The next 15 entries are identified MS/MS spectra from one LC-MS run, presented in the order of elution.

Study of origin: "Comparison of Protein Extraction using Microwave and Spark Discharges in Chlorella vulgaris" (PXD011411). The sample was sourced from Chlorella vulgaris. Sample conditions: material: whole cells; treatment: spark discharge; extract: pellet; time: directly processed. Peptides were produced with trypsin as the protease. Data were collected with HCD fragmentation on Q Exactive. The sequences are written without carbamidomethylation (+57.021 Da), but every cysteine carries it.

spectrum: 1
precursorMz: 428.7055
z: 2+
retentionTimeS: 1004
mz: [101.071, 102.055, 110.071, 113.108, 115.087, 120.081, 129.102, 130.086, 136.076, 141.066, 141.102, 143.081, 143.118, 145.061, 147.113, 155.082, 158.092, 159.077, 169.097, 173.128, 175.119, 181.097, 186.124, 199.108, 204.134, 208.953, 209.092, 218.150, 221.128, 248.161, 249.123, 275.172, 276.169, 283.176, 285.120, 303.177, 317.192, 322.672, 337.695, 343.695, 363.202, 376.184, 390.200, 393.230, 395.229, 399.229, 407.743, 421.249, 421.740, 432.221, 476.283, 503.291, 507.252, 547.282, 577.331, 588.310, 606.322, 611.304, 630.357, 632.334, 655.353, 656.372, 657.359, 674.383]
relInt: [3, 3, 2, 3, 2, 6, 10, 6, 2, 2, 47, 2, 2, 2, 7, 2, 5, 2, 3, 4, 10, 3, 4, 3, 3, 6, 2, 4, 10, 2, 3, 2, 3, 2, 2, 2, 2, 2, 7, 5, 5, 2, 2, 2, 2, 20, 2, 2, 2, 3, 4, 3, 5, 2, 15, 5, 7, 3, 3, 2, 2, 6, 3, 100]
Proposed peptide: SGTTDFTK (very likely)
Annotated peaks: y1 at 147.113, y2 at 248.161, y3 at 395.229, y5 at 611.304, b2 at 145.061, y1-H2O at 129.102, y1-NH3 at 130.086, y7-H2O^2 at 376.184, immonium F at 120.081

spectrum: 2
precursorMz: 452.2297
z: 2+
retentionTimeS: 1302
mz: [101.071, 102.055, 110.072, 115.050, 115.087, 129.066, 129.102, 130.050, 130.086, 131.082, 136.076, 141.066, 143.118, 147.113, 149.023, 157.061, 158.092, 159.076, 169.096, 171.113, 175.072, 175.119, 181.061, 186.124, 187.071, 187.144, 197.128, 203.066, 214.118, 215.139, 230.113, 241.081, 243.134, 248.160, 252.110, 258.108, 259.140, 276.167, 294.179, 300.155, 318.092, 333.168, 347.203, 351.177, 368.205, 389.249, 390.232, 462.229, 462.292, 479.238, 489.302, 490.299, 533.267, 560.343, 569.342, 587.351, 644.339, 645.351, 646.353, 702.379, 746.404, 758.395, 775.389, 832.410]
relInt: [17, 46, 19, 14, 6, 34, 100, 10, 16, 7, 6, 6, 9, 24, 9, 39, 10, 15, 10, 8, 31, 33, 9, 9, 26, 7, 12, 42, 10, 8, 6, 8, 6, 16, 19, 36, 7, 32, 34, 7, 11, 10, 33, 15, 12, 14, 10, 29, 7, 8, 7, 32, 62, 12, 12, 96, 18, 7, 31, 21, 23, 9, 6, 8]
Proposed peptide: AGELADATR (near certain)
Annotated peaks: y1 at 175.119, y2 at 276.167, y3 at 347.203, y4 at 462.229, y5 at 533.267, y6 at 646.353, y7 at 775.389, y8 at 832.410, b2 at 129.066, b3 at 258.108, y1-NH3 at 158.092, y2-NH3 at 259.140, a2 at 101.071, a3 at 230.113, int. GEL at 300.155, immonium E at 102.055
Probably co-isolated: SDDPTLTR (2+), giving b2 at 203.066, b3 at 318.092, y3 at 389.249, y4 at 490.299, y5 at 587.351, y6 at 702.379

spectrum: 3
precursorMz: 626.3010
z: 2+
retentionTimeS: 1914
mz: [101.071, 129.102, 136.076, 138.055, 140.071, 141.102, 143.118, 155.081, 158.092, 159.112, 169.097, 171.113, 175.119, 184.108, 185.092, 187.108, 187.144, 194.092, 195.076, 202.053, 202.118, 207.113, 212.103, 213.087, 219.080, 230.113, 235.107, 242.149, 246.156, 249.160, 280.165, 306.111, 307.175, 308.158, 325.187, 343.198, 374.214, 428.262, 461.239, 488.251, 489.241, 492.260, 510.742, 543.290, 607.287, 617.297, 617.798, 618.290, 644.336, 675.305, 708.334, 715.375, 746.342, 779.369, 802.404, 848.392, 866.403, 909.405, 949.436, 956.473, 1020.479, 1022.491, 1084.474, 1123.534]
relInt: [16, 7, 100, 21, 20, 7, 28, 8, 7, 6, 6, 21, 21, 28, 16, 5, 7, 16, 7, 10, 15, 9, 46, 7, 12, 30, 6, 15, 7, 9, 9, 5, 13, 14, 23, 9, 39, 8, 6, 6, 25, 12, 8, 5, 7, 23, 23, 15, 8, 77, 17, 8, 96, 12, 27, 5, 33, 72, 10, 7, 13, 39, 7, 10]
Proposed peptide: QTLYAGEDQAR (near certain)
Annotated peaks: y1 at 175.119, y2 at 246.156, y3 at 374.214, y4 at 489.241, y6 at 675.305, y7 at 746.342, y8 at 909.405, y9 at 1022.491, y10 at 1123.534, b2 at 230.113, b3 at 343.198, y1-NH3 at 158.092, b2-H2O at 212.103, b2-NH3 at 213.087, b3-H2O at 325.187, b4-H2O at 488.251, a1 at 101.071, a2 at 202.118, p-H2O^2 at 617.297, int. YA-CO at 207.113, int. YA at 235.107, immonium Y at 136.076, p-H2O^2 13C at 617.798

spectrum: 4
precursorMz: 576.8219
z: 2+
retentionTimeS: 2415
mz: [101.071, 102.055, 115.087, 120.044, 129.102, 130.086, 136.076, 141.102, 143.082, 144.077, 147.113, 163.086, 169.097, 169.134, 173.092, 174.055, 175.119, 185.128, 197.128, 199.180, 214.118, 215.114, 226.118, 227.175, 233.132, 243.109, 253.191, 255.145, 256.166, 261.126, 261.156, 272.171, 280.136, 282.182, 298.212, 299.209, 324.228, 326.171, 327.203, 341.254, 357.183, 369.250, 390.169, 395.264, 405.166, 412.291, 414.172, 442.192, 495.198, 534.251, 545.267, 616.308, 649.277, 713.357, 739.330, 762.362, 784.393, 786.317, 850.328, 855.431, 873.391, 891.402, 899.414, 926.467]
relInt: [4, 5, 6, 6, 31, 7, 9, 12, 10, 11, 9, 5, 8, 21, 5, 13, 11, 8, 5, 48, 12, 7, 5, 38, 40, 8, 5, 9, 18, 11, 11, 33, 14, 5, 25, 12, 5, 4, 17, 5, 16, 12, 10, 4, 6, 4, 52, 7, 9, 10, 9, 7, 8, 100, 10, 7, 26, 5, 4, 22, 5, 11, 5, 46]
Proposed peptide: LLAAAPASGEPR (near certain)
Annotated peaks: y1 at 175.119, y2 at 272.171, y5 at 545.267, y6 at 616.308, y7 at 713.357, y7^2 at 357.183, y8 at 784.393, y9 at 855.431, y10 at 926.467, b2 at 227.175, b3 at 298.212, b4 at 369.250, y2-NH3 at 255.145, a2 at 199.180, a4 at 341.254, int. AA-CO at 115.087, int. AP-CO at 141.102, int. AA at 143.082, int. AP at 169.097, int. LA at 185.128, int. AAA at 214.118, int. LAA at 256.166, int. LAAA at 327.203, int. PASGE at 442.192, immonium E at 102.055
Probably co-isolated: M(ox)IELDGTDNK (2+), giving y1 at 147.113, b2 at 261.126, y2 at 261.156, b3 at 390.169, y5 at 534.251, y6 at 649.277, y7 at 762.362, y8 at 891.402

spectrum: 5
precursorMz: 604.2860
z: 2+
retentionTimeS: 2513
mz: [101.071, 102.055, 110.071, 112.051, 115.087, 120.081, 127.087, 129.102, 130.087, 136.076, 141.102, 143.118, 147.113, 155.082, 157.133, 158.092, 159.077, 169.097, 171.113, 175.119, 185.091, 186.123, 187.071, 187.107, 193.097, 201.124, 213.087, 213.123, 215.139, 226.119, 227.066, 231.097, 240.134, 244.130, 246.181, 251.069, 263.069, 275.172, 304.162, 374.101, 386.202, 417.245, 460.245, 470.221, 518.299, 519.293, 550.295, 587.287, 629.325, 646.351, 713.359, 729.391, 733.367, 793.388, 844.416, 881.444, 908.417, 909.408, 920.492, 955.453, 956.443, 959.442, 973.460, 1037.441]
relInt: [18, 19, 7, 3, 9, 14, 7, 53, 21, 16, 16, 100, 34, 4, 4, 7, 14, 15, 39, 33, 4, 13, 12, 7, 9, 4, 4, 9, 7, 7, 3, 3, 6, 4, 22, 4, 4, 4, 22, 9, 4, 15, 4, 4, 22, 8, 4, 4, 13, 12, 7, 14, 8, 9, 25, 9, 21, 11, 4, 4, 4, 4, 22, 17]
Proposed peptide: GLEDM(ox)QTIER (near certain)
Annotated peaks: y1 at 175.119, y2 at 304.162, y3 at 417.245, y4 at 518.299, y5 at 646.351, y6 at 793.388, y7 at 908.417, b2 at 171.113, y1-NH3 at 158.092, y5-NH3 at 629.325, y6-CH4SO at 729.391, y7-CH4SO at 844.416, y8-CH4SO at 973.460, a2 at 143.118, immonium Q at 101.071, immonium E at 102.055

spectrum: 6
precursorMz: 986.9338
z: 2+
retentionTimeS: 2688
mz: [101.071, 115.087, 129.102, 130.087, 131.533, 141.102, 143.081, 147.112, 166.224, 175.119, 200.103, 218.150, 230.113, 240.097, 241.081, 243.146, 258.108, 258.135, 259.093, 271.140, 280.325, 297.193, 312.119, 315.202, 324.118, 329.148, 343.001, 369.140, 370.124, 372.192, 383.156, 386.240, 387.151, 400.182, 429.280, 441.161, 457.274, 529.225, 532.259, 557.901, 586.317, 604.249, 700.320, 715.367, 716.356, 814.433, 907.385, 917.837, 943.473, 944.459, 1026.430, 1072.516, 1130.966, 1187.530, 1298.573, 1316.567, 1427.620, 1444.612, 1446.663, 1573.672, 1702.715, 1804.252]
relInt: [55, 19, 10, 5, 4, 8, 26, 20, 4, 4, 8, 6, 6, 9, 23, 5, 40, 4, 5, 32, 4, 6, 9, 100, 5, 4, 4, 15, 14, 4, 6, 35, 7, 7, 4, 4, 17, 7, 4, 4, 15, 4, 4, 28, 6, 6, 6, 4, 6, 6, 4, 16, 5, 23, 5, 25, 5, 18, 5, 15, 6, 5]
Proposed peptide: AAQEEQEDEEVEEAAPAK (near certain)
Annotated peaks: y1 at 147.112, y2 at 218.150, y3 at 315.202, y4 at 386.240, y5 at 457.274, y6 at 586.317, y7 at 715.367, y8 at 814.433, y9 at 943.473, y10 at 1072.516, y11 at 1187.530, y14 at 1573.672, y15 at 1702.715, b2 at 143.081, b3 at 271.140, b4 at 400.182, b5 at 529.225, y1-H2O at 129.102, y1-NH3 at 130.087, y3-H2O at 297.193, y12-H2O at 1298.573, y13-NH3 at 1427.620, y16-NH3^2 at 907.385, b4-NH3 at 383.156, a2 at 115.087, a3 at 243.146, int. AQ at 200.103, int. QE-CO at 230.113, int. QE-H2O at 240.097, int. EE-H2O at 241.081, int. QE at 258.108, int. EE at 259.093, int. AQE at 329.148, int. QEE-H2O at 369.140, int. QEE at 387.151, immonium Q at 101.071

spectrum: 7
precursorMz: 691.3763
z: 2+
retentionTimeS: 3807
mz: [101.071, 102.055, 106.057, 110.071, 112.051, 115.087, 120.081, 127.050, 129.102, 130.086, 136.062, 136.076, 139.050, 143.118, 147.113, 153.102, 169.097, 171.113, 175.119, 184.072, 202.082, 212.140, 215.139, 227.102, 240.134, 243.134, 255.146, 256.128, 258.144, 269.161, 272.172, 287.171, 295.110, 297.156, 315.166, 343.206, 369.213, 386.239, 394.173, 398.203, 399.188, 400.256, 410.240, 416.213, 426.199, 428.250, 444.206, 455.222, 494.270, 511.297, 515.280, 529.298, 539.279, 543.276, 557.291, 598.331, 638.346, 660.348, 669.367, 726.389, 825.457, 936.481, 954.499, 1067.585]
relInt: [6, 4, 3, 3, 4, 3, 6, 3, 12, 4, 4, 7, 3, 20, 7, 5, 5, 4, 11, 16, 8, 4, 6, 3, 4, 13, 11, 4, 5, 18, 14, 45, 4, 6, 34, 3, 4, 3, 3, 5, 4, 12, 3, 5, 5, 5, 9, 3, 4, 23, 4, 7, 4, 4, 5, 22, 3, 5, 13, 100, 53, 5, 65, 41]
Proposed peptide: GSGIIEVGASPAAPR (near certain)
Annotated peaks: y1 at 175.119, y2 at 272.172, y3 at 343.206, y5 at 511.297, y6 at 598.331, y7 at 669.367, y8 at 726.389, y9 at 825.457, y10 at 954.499, y11 at 1067.585, b3 at 202.082, b4 at 315.166, b5 at 428.250, b6 at 557.291, y2-NH3 at 255.146, y5-NH3 at 494.270, y10-H2O at 936.481, b2-H2O at 127.050, b3-H2O at 184.072, b4-H2O at 297.156, b5-H2O at 410.240, b6-H2O at 539.279, b7-H2O at 638.346, a4 at 287.171, a5 at 400.256, a6 at 529.298, int. GI-CO at 143.118, int. PA at 169.097, int. GI at 171.113, int. IE-CO at 215.139, int. PAA at 240.134, int. IE at 243.134, int. ASP at 256.128, int. SGI at 258.144, immonium E at 102.055

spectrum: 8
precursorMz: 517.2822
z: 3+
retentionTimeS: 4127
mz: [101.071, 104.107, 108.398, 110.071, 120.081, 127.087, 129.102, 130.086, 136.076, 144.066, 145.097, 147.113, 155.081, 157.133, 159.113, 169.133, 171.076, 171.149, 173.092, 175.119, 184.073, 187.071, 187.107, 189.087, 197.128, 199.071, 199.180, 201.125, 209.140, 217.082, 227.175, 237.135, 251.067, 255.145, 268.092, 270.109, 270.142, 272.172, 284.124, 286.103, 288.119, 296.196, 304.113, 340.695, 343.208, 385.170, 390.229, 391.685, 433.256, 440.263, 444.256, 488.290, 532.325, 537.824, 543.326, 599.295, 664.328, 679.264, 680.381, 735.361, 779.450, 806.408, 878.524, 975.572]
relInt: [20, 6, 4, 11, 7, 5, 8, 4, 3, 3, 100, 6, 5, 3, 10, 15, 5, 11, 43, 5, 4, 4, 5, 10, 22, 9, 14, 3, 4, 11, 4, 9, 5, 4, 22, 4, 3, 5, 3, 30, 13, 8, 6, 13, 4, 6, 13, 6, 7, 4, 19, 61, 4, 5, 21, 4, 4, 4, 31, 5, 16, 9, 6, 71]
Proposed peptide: TADTSVPVVHVTAPR (near certain)
Annotated peaks: y1 at 175.119, y2 at 272.172, y3 at 343.208, y4 at 444.256, y5 at 543.326, y6 at 680.381, y6^2 at 340.695, y7 at 779.450, y7^2 at 390.229, y8 at 878.524, y9 at 975.572, y9^2 at 488.290, y10^2 at 537.824, b2 at 173.092, b3 at 288.119, y2-NH3 at 255.145, b2-H2O at 155.081, b3-H2O at 270.109, a2 at 145.097, int. SV-CO at 159.113, int. VP-CO at 169.133, int. TS-H2O at 171.076, int. AD at 187.071, int. SV at 187.107, int. TS at 189.087, int. VP at 197.128, int. DT-H2O at 199.071, int. VT at 201.125, int. VH-CO at 209.140, int. DT at 217.082, int. VH at 237.135, int. DTS-H2O at 286.103, int. VPV at 296.196, int. DTS at 304.113, int. PVVH at 433.256, int. PVVHV at 532.325, immonium H at 110.071

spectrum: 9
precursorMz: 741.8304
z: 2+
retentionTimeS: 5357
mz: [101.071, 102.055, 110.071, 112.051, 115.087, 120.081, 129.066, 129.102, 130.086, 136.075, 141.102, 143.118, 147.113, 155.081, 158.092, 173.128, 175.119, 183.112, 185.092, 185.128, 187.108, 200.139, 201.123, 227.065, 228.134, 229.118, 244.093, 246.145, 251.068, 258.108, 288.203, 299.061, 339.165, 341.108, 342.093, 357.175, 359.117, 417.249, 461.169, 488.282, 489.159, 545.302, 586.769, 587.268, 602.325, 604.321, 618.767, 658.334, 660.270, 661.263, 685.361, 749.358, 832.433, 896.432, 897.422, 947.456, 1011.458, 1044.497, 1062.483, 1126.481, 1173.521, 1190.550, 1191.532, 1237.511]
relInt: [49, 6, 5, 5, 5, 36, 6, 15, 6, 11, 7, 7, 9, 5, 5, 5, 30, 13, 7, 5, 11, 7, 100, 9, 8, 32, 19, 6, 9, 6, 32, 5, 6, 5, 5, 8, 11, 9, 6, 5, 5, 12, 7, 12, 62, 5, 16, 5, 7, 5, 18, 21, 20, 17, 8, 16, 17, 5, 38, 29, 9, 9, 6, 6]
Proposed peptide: DLQDDFM(ox)GGAEIR (near certain)
Annotated peaks: y1 at 175.119, y2 at 288.203, y3 at 417.249, y4 at 488.282, y5 at 545.302, y6 at 602.325, y7 at 749.358, y8 at 896.432, y9 at 1011.458, y10 at 1126.481, b2 at 229.118, b3 at 357.175, y1-NH3 at 158.092, y7-CH4SO at 685.361, y8-CH4SO at 832.433, y9-CH4SO at 947.456, y10-CH4SO at 1062.483, y11-CH4SO at 1190.550, y11-NH3 at 1237.511, y11-H2O^2 at 618.767, b3-H2O at 339.165, a2 at 201.123, int. GA at 129.066, int. QD at 244.093, int. GAE at 258.108, int. QDD at 359.117, immonium Q at 101.071, immonium E at 102.055, immonium F at 120.081

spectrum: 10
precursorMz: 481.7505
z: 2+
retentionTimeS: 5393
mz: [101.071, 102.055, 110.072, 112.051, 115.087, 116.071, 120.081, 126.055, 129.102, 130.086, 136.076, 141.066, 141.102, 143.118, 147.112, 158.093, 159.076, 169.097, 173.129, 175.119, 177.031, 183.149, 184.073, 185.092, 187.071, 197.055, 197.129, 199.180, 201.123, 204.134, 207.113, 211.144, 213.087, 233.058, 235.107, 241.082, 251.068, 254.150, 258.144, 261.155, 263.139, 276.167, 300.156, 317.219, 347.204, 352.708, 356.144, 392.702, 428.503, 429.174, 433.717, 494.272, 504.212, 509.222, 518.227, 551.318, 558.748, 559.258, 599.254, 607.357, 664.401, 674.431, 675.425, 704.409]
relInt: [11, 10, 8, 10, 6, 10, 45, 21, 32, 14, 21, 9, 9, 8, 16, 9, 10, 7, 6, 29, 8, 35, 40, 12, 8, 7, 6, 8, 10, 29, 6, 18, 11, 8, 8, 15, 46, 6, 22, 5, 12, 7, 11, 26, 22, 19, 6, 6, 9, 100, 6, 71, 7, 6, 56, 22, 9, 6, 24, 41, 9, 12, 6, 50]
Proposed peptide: (ac)-TDPLFATR (near certain)
Annotated peaks: y1 at 175.119, y2 at 276.167, y3 at 347.204, y4 at 494.272, y5 at 607.357, y6 at 704.409, y6^2 at 352.708, b3 at 356.144, y1-NH3 at 158.093, b2-H2O at 241.082, a1 at 116.071, immonium F at 120.081

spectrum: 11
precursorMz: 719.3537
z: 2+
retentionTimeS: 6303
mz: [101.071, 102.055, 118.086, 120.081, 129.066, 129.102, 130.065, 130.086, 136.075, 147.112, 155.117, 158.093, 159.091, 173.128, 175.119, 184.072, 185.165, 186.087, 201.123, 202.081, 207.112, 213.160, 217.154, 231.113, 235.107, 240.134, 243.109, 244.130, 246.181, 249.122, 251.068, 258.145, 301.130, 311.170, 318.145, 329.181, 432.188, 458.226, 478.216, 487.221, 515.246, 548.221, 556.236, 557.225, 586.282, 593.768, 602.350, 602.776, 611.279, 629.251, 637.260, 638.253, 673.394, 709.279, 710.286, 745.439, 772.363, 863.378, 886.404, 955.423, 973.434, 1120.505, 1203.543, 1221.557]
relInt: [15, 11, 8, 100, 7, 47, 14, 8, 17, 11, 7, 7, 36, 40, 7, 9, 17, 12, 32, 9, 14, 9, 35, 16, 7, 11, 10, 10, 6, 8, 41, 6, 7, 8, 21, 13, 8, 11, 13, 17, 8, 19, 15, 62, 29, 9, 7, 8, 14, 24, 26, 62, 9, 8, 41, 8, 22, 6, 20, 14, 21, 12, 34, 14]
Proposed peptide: KEAEGAWNSFTVV (near certain)
Annotated peaks: y1 at 118.086, y2 at 217.154, b2 at 258.145, b3 at 329.181, b4 at 458.226, b5 at 515.246, b6 at 586.282, b7 at 772.363, b8 at 886.404, b9 at 973.434, b9^2 at 487.221, b10 at 1120.505, b11 at 1221.557, b11^2 at 611.279, b2-H2O at 240.134, b3-H2O at 311.170, b9-H2O at 955.423, b9-H2O^2 at 478.216, b11-H2O at 1203.543, immonium E at 102.055, immonium F at 120.081, immonium W at 159.091

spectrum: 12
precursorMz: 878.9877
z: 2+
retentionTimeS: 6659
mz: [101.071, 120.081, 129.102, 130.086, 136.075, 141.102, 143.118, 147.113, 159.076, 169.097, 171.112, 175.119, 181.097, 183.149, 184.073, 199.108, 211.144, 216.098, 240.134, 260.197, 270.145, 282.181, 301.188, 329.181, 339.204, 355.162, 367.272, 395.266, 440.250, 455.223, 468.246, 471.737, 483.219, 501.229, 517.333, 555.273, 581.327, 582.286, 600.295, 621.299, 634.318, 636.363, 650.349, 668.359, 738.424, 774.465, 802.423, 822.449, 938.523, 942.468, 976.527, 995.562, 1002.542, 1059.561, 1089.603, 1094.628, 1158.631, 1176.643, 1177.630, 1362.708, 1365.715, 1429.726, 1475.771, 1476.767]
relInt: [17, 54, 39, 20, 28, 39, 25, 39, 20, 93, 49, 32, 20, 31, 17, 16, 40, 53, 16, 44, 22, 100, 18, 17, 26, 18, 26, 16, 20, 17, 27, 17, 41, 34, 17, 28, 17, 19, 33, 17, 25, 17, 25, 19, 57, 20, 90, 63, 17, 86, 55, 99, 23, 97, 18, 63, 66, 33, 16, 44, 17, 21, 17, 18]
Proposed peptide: IPALGESISDGTVSAVLK (near certain)
Annotated peaks: y1 at 147.113, y2 at 260.197, y5 at 517.333, y8 at 774.465, y10 at 976.527, y11 at 1089.603, y12 at 1176.643, y14 at 1362.708, y17^2 at 822.449, b2 at 211.144, b3 at 282.181, b4 at 395.266, b6 at 581.327, b7 at 668.359, y1-H2O at 129.102, y1-NH3 at 130.086, y12-H2O at 1158.631, b7-H2O at 650.349, a2 at 183.149, a4 at 367.272, int. PALG at 339.204, int. PALGE at 468.246, int. PALGES at 555.273
Probably co-isolated: TGGLGDVVGSLPIAM(ox)AQR (2+), giving b2 at 159.076, y1 at 175.119, b3 at 216.098, b4 at 329.181, b6 at 501.229, b7 at 600.295, y7 at 802.423, y9 at 1002.542, y10 at 1059.561

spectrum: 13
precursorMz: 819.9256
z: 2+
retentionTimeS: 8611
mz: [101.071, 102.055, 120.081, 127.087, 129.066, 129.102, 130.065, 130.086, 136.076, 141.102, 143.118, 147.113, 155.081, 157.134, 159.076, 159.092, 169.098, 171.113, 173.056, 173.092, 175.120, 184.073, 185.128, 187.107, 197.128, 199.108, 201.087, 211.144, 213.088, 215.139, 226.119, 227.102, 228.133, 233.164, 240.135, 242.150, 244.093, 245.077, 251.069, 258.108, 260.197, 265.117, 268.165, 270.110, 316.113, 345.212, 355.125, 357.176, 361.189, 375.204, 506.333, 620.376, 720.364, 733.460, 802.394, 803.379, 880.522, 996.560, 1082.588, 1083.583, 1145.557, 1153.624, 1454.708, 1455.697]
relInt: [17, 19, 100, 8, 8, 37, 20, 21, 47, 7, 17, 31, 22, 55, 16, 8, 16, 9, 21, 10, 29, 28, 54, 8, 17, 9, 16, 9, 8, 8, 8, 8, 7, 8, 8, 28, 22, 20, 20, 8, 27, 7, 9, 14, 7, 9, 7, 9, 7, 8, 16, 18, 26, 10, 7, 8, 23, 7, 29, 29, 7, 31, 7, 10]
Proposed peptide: LAGDEASDFLNFVIK (near certain)
Annotated peaks: y1 at 147.113, y2 at 260.197, y4 at 506.333, y5 at 620.376, y6 at 733.460, y7 at 880.522, y9 at 1082.588, y10 at 1153.624, y13 at 1454.708, b2 at 185.128, b3 at 242.150, b4 at 357.176, y1-H2O at 129.102, y1-NH3 at 130.086, a2 at 157.134, int. AG-CO at 101.071, int. AG at 129.066, int. AS at 159.076, int. GD at 173.056, int. EA-CO at 173.092, int. EA at 201.087, int. LN at 228.133, int. AGD at 244.093, int. DE at 245.077, int. DEA at 316.113, int. NFV at 361.189, int. FLN at 375.204, immonium E at 102.055, immonium F at 120.081, y9 13C at 1083.583

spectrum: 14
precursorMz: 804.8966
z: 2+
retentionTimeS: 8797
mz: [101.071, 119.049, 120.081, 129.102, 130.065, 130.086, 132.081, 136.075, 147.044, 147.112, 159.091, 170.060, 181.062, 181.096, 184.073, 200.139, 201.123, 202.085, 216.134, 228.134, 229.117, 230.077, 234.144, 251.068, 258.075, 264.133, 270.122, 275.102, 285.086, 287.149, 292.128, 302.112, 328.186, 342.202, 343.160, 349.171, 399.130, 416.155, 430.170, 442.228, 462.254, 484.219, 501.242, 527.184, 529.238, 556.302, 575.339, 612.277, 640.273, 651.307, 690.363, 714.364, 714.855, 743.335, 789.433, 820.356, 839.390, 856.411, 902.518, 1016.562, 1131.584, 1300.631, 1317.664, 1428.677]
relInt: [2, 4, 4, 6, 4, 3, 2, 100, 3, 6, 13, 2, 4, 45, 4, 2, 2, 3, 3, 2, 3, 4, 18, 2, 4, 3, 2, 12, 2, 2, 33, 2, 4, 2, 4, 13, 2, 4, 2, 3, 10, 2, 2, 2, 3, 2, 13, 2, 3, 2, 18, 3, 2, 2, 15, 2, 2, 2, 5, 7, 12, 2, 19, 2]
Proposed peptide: YQWDNLVDLLDSK (near certain)
Annotated peaks: y1 at 147.112, y2 at 234.144, y3 at 349.171, y4 at 462.254, y5 at 575.339, y6 at 690.363, y7 at 789.433, y8 at 902.518, y9 at 1016.562, y10 at 1131.584, y11 at 1317.664, b2 at 292.128, b6 at 820.356, y1-H2O at 129.102, y1-NH3 at 130.086, y2-H2O at 216.134, y11-NH3 at 1300.631, y12-H2O^2 at 714.364, y12-NH3^2 at 714.855, b2-NH3 at 275.102, a2 at 264.133, int. NL-CO at 200.139, int. DL-CO at 201.123, int. NL at 228.134, int. DL at 229.117, int. DN at 230.077, int. WD at 302.112, int. LVD at 328.186, int. DLL at 342.202, int. DNL at 343.160, int. WDN at 416.155, int. QWD at 430.170, int. DNLV at 442.228, int. WDNL at 529.238, immonium Q at 101.071, immonium Y at 136.075, immonium W at 159.091

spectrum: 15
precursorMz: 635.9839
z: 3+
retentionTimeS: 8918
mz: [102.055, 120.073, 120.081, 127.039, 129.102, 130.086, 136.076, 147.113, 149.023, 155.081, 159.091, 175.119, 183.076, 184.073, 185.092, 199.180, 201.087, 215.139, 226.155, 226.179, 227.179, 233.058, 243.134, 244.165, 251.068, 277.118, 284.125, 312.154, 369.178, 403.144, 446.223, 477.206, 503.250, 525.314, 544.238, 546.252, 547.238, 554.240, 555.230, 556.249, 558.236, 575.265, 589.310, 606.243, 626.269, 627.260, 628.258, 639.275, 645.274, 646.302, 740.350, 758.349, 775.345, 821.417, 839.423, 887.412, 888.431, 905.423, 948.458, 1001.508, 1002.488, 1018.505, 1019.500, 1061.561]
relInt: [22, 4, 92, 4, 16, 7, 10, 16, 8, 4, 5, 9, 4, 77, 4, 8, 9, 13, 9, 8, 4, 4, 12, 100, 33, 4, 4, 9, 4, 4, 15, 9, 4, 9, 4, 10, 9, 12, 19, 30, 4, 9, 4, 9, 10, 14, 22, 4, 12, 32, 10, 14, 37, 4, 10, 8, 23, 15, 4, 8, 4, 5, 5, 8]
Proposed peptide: IGDTLEEFLLEAESDPK (near certain)
Annotated peaks: y1 at 147.113, y2 at 244.165, y4 at 446.223, y5 at 575.265, y6 at 646.302, y7 at 775.345, y8 at 888.431, y9 at 1001.508, b7 at 758.349, b8 at 905.423, b9 at 1018.505, y1-H2O at 129.102, y1-NH3 at 130.086, y2-H2O at 226.155, y5-NH3 at 558.236, b4-H2O at 369.178, b7-H2O at 740.350, b8-H2O at 887.412, int. EA-H2O at 183.076, int. EA at 201.087, int. TL at 215.139, int. LE at 243.134, int. EF at 277.118, int. AESD at 403.144, immonium E at 102.055, immonium F at 120.081, b9 13C at 1019.500